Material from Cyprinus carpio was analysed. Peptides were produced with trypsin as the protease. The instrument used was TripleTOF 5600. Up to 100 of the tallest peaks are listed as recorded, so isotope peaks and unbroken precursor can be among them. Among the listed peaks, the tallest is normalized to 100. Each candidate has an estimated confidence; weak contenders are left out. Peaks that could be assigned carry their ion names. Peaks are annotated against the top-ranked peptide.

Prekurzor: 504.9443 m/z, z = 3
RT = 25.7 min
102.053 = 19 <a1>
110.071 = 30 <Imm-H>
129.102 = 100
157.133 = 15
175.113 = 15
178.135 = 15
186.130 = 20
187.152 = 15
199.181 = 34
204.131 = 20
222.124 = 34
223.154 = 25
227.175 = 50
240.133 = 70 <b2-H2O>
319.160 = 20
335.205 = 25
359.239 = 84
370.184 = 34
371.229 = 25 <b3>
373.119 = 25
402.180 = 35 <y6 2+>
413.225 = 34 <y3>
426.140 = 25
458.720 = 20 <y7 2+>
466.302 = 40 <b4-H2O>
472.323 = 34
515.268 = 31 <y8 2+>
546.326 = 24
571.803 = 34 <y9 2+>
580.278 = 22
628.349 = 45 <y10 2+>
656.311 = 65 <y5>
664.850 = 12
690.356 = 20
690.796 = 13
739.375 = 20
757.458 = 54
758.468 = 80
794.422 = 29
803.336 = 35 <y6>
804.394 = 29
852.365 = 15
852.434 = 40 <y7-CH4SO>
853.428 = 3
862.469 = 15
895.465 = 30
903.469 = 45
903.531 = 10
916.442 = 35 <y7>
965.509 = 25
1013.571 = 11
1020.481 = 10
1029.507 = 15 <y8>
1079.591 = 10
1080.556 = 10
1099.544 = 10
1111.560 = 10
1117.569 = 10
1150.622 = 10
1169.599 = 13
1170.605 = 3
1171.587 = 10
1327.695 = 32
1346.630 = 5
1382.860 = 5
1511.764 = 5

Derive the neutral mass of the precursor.
(m/z − 1.00728) × 3 = 1511.811 Da.

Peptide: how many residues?
It contains 12 residues.

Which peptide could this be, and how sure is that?
* EKLLLLM(+15.99)QDHTR | very strong, 99%

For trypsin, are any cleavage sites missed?
Cleavage was missed after K2, for a total of 1.